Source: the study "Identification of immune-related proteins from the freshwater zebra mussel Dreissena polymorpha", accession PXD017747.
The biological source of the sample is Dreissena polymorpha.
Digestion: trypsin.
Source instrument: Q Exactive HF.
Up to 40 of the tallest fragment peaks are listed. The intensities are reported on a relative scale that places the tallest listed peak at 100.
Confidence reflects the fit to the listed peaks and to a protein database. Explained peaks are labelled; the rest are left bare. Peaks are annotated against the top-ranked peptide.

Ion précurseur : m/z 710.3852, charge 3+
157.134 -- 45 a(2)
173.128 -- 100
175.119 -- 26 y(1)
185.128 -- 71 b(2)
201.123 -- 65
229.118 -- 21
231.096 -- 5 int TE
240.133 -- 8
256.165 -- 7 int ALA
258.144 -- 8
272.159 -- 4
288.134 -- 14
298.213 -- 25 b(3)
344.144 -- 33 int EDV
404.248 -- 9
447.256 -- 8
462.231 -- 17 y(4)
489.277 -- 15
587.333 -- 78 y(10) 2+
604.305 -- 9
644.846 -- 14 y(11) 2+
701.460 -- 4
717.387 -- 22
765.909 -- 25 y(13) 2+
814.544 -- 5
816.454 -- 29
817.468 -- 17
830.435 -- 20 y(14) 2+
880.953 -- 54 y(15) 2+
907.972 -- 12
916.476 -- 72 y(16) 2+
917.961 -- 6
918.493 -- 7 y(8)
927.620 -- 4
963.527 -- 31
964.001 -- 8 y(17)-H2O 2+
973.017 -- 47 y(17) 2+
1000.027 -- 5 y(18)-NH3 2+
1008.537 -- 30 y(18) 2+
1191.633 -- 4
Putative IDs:
1) IALATELEDVRTLLESAER	99%
PTMs: none; Chemical formula: C91H157N25O33; Precursor mass error: -1.8 ppm; Cleavages seen: 11 of 18; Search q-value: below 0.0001; Species: Dreissena polymorpha; Observed mass: 2128.134 Da